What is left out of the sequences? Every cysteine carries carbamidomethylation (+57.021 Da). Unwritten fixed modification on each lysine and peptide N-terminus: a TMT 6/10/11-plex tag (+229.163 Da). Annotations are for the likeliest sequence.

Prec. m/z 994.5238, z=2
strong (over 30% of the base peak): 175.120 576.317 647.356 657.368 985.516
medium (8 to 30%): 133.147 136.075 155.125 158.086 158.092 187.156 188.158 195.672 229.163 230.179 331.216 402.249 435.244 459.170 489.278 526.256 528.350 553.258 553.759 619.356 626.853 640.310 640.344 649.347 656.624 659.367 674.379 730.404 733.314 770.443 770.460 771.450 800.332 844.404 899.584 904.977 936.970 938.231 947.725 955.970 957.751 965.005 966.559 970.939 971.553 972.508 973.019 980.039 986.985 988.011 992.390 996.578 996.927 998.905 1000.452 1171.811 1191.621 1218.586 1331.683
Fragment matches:
- y1-NH3, 158.092
- y1, 175.120
- b1, 331.216
- b2, 402.249
- b3, 489.278
- b4, 576.317
- a5, 619.356
- y6-NH3, 640.344
- b5, 647.356
- y6, 657.368
- y7, 770.460
- precursor-H2O^2, 985.516
- b10, 1218.586
- b11, 1331.683
Interpretation: TASSAPCNSLLPVASQR [0.99]
Calculated mass: 1987.0360 Da
Mass error: -1.5 ppm
Backbone bonds with an ion: 8 of 16
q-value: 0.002
From protein: Expressed protein (HaLaN_27084, A0A6A0A7Z1)

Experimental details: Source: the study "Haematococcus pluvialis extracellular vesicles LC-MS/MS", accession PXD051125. The sample was digested using trypsin.